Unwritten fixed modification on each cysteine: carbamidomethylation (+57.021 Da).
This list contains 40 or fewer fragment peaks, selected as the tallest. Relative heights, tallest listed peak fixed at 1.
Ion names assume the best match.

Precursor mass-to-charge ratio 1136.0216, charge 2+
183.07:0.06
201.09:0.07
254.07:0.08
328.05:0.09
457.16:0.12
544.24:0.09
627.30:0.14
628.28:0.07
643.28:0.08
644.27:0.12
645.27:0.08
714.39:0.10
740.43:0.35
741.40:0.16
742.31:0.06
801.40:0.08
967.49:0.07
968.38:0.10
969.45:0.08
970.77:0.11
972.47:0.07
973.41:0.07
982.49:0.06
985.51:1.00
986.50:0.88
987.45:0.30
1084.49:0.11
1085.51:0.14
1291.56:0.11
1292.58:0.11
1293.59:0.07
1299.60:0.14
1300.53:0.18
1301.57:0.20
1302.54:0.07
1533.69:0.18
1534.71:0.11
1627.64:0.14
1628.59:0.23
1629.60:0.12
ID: no confident match

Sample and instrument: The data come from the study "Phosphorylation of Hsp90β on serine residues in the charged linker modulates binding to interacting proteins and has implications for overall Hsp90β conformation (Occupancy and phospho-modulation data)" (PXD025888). The sample was obtained from Homo sapiens. Mass spectrometer: Orbitrap Fusion. Fragment masses are of low resolution, good to about 0.5 m/z.